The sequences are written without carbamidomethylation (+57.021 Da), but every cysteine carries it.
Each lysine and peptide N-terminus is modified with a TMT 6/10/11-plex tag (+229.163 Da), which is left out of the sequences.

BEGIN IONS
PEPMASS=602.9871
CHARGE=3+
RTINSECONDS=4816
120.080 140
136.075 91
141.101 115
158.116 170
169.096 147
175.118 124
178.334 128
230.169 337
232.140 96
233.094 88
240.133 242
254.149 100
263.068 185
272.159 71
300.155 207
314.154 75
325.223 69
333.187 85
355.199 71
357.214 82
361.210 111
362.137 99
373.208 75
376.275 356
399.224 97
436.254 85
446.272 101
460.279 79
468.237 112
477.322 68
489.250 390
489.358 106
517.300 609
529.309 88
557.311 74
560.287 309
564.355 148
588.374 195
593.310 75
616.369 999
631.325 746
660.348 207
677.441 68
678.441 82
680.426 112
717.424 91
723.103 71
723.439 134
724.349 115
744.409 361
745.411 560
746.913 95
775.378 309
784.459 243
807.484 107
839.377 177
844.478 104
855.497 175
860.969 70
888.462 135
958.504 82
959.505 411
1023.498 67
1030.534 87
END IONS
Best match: MVGVPAALDMM(ox)LTGR
Certainty: likely
Other candidates: MVGVPAALDM(ox)MLTGR (unlikely)
The peaks do not settle the modification site.
Source protein: Trifunctional enzyme subunit alpha, mitochondrial (HADHA, P40939)
Location: 191-205
Taxon: Homo sapiens
Neutral mass: 1805.939 Da
Peak identities (first sequence): b4 616.369, b3 517.300, intact tag 230.169, y7-CH4SO 775.378, b6 784.459, int(PAA) 240.133, y6-CH4SO 660.348, int(ALD) 300.155, a4 588.374, y7 839.377, b7 855.497, y8-CH4SO 888.462, y1 175.118, y6 724.349, b1 361.210, y4 446.272, int(GVP) 254.149, y2 232.140, y5-CH4SO 529.309, y10-CH4SO 1030.534, y3 333.187, b2 460.279, y5 593.310, int(LTG) 272.159, y9 1023.498

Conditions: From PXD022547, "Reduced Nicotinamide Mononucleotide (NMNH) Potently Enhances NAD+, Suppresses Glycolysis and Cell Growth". Material from Homo sapiens was analysed. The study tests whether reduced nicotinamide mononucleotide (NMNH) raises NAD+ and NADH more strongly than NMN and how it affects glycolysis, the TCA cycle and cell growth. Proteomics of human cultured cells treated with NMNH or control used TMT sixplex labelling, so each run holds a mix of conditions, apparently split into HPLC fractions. Sample details: material: cultured cells. Cleaved with trypsin. The peptide ions were fragmented by HCD; the mass spectrometer was Orbitrap Fusion Lumos.